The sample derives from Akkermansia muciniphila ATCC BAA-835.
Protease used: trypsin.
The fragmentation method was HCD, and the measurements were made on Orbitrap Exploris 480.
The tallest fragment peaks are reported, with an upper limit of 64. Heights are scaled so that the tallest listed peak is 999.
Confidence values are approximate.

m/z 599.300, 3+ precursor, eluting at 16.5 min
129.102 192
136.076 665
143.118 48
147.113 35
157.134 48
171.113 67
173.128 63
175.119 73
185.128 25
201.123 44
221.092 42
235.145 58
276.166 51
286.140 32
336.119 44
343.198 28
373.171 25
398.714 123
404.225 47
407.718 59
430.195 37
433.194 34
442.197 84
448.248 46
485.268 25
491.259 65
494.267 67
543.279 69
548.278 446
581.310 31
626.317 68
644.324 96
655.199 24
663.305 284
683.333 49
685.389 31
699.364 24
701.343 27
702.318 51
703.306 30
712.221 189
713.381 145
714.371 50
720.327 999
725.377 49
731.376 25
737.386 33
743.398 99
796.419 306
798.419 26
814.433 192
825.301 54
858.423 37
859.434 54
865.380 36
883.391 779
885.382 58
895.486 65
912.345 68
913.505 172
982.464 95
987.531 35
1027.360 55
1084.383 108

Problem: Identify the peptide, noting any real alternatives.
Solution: AVKGEDITVYGDGSQTR (0.99)

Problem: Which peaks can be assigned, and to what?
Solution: imm(Y) 136.076 | a2 143.118 | b2 171.113 | int. TV-CO 173.128 | y1 175.119 | int. TV 201.123 | int. YG 221.092 | y2 276.166 | int. YGD 336.119 | b8-H2O^2+ 398.714 | y3 404.225 | b8^2+ 407.718 | int. KGED 430.195 | y8-H2O^2+ 433.194 | y8^2+ 442.197 | b9-H2O^2+ 448.248 | b5 485.268 | y4 491.259 | y5 548.278 | y6 663.305 | a7 685.389 | y7-H2O 702.318 | y7-NH3 703.306 | b7 713.381 | y7 720.327 | b8-H2O 796.419 | b8 814.433 | y8-H2O 865.380 | y8 883.391 | b9-H2O 895.486 | b9 913.505 | y9 982.464

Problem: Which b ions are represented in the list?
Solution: b2, b5, b7, b8 and b9.

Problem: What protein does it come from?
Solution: NAD-dependent epimerase/dehydratase (Amuc_0029, B2UL87), residues 192 to 208.